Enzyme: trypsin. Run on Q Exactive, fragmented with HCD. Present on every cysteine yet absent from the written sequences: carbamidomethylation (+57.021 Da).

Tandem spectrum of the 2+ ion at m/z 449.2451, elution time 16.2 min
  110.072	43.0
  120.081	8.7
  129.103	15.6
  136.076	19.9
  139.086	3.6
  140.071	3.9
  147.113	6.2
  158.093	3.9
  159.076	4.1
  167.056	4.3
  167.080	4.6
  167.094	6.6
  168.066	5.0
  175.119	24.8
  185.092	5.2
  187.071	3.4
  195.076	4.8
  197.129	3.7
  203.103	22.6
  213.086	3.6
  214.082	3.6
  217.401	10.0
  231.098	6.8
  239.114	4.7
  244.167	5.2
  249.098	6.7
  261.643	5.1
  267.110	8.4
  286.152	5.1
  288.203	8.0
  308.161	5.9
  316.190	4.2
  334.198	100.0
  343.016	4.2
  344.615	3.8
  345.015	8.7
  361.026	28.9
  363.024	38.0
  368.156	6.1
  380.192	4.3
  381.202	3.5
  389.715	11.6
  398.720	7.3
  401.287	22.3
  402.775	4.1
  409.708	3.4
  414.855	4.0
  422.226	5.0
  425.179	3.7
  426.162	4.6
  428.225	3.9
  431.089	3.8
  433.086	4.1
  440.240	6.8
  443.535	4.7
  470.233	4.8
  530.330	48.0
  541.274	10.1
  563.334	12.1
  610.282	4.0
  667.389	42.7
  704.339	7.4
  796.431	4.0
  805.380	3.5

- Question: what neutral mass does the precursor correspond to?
  896.476 Da; that is (m/z − 1.00728) times 2.

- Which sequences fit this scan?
  TQ(+0.98)HEILR - 99%

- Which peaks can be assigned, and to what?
  y1	175.12
y2	288.20
y3	401.29
y4	530.33
y5	667.39
y5(2+)	334.20
y6	796.43
y6(2+)	398.72
b2	231.10
b3	368.16
b5	610.28
y1-NH3	158.09
y6-H2O(2+)	389.72
b2-H2O	213.09
a2	203.10
p-H2O(2+)	440.24
int(Q(+0.98)H-CO)	239.11
int(Q(+0.98)H)	267.11
int(HEI)	380.19
immonium H	110.07